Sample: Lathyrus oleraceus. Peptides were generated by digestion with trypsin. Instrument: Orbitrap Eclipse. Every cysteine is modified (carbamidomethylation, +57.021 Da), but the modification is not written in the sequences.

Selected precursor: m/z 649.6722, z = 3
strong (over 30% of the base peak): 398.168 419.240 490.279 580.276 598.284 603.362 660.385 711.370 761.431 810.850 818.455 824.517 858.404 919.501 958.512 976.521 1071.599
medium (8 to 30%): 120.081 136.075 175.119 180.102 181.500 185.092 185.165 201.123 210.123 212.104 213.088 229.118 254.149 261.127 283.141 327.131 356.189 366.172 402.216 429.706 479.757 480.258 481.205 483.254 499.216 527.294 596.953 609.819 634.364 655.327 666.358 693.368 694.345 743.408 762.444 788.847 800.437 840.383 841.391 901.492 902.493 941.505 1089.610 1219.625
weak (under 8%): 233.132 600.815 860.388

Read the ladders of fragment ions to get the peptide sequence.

The precursor ion (m/z 649.6722, charge 3+) has a neutral mass of 1945.995 Da.

Take water plus a proton (19.018) as the start and read the y series from the C-terminus:
y1 175.119: +156.101 = R
y3 419.240: +244.121 = a gap (could be F + P, or L/I + M, in either order)
y4 490.279: +71.039 = A
y5 603.362: +113.083 = L/I
y6 660.385: +57.023 = G
y7 761.431: +101.046 = T
y8 818.455: +57.024 = G
y9 919.501: +101.046 = T
y10 976.521: +57.020 = G
y11 1089.610: +113.089 = L/I
Going from the last y ion to the whole peptide (MH+): 857.39 = residues left unassigned

b-ion ladder, read starting at the N-terminus, from a single proton (1.007):
b2 213.088: +212.081 = a gap (could be D + P, in either order)
b3 327.131: +114.043 = N
b4 398.168: +71.037 = A
b5 499.216: +101.048 = T
b6 598.284: +99.068 = V
b7 711.370: +113.086 = L/I
b8 858.404: +147.034 = M(+15.99)

Result: <gap 212.081>NATVLM[Oxidation]LGTGTGLA<gap 244.121>R, incomplete where a mass is shown. I and L are not distinguished.

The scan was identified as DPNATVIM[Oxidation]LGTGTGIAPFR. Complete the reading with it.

- DP: calculated 212.080, observed 212.081
- PF: calculated 244.121, observed 244.121
Total: 1945.993 Da calculated, 1945.995 Da from the precursor.

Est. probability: 0.98
Peaks accounted for: 120.081 [imm. F]; 175.119 [y1]; 185.092 [a2]; 201.123 [int TV]; 210.123 [y3^2+]; 212.104 [int PN]; 213.088 [b2]; 233.132 [int IM[Oxidation]-CO]; 261.127 [int IM[Oxidation]]; 283.141 [int PNA]; 327.131 [b3]; 398.168 [b4]; 402.216 [y3-NH3]; 419.240 [y3]; 479.757 [y10-H2O^2+]; 480.258 [y10-H2O^2+ iso1]; 481.205 [b5-H2O]; 483.254 [int PNATV]; 490.279 [y4]; 499.216 [b5]; 580.276 [b6-H2O]; 598.284 [b6]; 603.362 [y5]; 609.819 [y12-H2O^2+]; 660.385 [y6]; 666.358 [y13-H2O^2+]; 694.345 [b7-NH3]; 711.370 [b7]; 761.431 [y7]; 800.437 [y8-H2O]; 818.455 [y8]; 858.404 [b8]; 901.492 [y9-H2O]; 919.501 [y9]; 958.512 [y10-H2O]; 976.521 [y10]; 1071.599 [y11-H2O]; 1089.610 [y11]; 1219.625 [y12-NH3]